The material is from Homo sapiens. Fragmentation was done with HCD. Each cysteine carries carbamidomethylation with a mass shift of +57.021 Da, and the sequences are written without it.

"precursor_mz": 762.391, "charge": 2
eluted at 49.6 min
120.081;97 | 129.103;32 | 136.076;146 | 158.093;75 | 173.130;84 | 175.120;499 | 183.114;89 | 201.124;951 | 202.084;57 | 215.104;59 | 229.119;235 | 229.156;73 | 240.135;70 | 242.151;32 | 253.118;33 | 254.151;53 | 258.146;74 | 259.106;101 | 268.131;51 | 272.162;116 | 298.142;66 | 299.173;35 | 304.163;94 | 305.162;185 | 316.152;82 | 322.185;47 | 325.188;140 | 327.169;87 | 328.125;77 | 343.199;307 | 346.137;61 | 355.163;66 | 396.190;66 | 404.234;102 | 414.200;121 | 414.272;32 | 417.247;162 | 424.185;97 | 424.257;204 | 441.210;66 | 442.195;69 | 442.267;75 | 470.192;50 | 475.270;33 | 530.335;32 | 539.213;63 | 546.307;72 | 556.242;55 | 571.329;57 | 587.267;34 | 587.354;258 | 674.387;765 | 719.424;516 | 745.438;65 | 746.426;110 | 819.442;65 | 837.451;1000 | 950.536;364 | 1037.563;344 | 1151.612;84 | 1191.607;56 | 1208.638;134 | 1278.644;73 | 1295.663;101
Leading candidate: DLSGNSLYSGLLER
P(correct): 0.99
Mods: none
Elemental formula: C65H106N18O24
Explained intensity: 64%
Protein: Transforming growth factor beta activator LRRC32 (LRRC32, Q14392)
Taxon: Homo sapiens
Stretches of unproven order: D1-L2
Fragment matches:
| m/z | ion |
|---|---|
| 136.08 | Y immonium |
| 158.09 | y1-NH3 |
| 175.12 | y1 |
| 201.12 | a2 |
| 202.08 | int NS |
| 229.12 | b2 |
| 240.14 | int LSG-H2O |
| 258.15 | int LSG |
| 259.11 | int SGN |
| 298.14 | b3-H2O |
| 304.16 | y2 |
| 316.15 | b3 |
| 346.14 | int SGNS |
| 355.16 | b4-H2O |
| 417.25 | y3 |
| 470.19 | b5-NH3 |
| 530.34 | y4 |
| 556.24 | b6-H2O |
| 587.35 | y5 |
| 674.39 | y6 |
| 819.44 | y7-H2O |
| 837.45 | y7 |
| 950.54 | y8 |
| 1037.56 | y9 |
| 1151.61 | y10 |
| 1191.61 | y11-NH3 |
| 1208.64 | y11 |
| 1278.64 | y12-NH3 |
| 1295.66 | y12 |